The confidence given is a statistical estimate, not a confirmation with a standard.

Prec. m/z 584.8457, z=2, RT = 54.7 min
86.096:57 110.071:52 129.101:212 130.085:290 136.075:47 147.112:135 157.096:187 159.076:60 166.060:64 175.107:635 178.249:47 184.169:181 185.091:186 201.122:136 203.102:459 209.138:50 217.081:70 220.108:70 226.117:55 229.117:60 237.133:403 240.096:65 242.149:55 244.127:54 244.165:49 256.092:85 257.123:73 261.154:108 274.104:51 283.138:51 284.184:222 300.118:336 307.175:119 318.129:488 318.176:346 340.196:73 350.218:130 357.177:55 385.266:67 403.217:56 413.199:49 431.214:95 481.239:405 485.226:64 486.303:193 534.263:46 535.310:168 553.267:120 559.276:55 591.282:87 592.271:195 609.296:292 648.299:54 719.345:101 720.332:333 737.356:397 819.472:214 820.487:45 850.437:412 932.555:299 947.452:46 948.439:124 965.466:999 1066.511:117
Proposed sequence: VHIGYIPNKK, probability 98%
Precursor error: +0.4 ppm; Intensity explained: 21%; Bonds covered: 5 of 9; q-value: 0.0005
Marked peaks:
86.096	imm L/I
110.071	imm H
129.101	y_1-H2O
130.085	y_1-NH3
136.075	imm Y
147.112	y_1
209.138	a_2
237.133	b_2
350.218	b_3
486.303	y_4
535.310	y_9 2+
819.472	y_7
932.555	y_8
Further peaks fit a co-eluting peptide: TTDLQQYGNK, charge 2, m/z 584.29; its peaks: b_2 203.102, y_2 261.154, b_3 318.129, y_3 318.176, b_4 431.214, y_4 481.239, y_5 609.296, y_6 737.356, y_7 850.437, y_8 965.466, y_9 1066.511

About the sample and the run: Sample conditions: organism: Saccharomyces cerevisiae. Digestion protease: trypsin. Fragmentation method: HCD.